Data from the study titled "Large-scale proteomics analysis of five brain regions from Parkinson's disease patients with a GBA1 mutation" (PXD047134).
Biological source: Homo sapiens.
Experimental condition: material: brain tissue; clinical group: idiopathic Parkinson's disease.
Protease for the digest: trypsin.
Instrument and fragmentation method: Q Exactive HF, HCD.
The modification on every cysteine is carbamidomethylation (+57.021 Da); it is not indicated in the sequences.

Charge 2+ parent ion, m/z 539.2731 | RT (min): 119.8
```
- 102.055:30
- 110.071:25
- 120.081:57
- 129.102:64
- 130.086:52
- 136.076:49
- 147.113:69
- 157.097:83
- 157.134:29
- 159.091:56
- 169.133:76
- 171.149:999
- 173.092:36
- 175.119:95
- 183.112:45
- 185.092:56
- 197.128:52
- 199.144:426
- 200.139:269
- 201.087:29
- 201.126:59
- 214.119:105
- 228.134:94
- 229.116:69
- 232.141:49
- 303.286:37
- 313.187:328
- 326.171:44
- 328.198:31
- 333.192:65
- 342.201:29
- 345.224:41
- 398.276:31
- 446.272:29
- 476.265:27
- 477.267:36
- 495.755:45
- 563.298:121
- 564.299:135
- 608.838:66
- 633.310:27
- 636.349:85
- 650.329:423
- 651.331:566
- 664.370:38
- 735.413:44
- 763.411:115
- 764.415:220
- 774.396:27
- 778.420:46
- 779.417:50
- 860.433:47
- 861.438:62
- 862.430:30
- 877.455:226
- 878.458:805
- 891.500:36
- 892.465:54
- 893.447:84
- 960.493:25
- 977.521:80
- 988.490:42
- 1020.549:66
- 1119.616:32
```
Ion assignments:
120.081	imm F
129.102	y1-H2O
130.086	y1-NH3
147.113	y1
157.097	a2
159.091	imm W
185.092	b2
333.192	y2
446.272	y3
495.755	y8^2+
664.370	y5
779.417	y6
893.447	y7
Sequence: SPNDFALWK [probable, 90%]
Modified residues: none
Precursor mass error: +2.4 ppm
Backbone bonds with an ion: 7 of 8
Residues whose order the peaks leave open: F5-A6
Another precursor seems to contribute: VVNISSMLGR, 2+, precursor 538.30. Ions: y1 175.119, b2 199.144, y2 232.141, b3 313.187, y3 345.224, y4 476.265, y5 563.298, y6 650.329, y7 763.411, y8 877.455